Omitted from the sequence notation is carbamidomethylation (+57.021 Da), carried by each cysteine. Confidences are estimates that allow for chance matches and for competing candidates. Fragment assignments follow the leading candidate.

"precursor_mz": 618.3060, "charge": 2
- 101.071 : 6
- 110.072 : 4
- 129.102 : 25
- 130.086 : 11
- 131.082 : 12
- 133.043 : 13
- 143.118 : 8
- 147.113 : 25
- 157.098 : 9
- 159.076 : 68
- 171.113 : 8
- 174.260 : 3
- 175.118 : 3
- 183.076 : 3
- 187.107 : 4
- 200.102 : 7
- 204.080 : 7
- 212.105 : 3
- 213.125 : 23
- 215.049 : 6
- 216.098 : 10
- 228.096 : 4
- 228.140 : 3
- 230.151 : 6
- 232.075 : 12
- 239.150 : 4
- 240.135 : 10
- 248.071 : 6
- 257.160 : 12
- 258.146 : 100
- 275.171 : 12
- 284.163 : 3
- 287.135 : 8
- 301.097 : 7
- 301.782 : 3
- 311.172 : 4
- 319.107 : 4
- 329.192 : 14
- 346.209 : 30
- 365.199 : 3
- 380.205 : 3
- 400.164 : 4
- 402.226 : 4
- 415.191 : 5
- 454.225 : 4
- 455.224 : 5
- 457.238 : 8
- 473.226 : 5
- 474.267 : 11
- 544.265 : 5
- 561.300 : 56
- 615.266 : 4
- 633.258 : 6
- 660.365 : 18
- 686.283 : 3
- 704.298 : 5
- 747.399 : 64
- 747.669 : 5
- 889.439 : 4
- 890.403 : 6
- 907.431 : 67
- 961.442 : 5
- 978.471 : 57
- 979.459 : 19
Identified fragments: y1 +K (147.113); y2 +Q (275.171); y3 +A (346.209); y4 +Q (474.267); y5 +S (561.300); y6 +V (660.365); y7 +S (747.399); y8 +C (907.431); y9 +A (978.471); b2 +TG (159.076); b3 +V (258.146); b9 (890.403); b10 +A (961.442); y1-H2O (129.102); y1-NH3 (130.086); y2-H2O (257.160); y4-NH3 (457.238); y7-H2O++ (365.199); b3-H2O (240.135); b4-H2O (311.172); a2 (131.082); a3 (230.151); int. VA-CO (143.118); int. GV (157.098); int. VA (171.113); int. SV (187.107); int. QA (200.102); int. AC-CO (204.080); int. SQ (216.098); int. AC (232.075); int. CS (248.071); int. SQA (287.135); int. ACS-H2O (301.097); int. ACS (319.107); int. SQAQ (415.191); imm Q (101.071); imm C(cam) (133.043)
What it could be: {"TGVACSVSQAQK": 0.99}
Elemental formula: C49H86N16O19S | Calculated mass: 1234.5976 Da | Precursor error: -0.1 ppm | Matched intensity: 83% | Bonds covered: 10 of 11 | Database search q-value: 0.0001 | Observed mass: 1234.597 Da | Order not fixed by the main ion series: T1-G2

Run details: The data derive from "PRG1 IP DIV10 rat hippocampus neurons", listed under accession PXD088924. The sample was obtained from Rattus norvegicus. Experimental condition: material: primary hippocampal neurons, immunoprecipitate; time: 10 days in vitro. Protein digestion was performed with trypsin. Measurements were performed with Q Exactive HF-X as the instrument. Peaks come from MaxQuant's processed lists, in which most multiply charged fragments are given as 1+.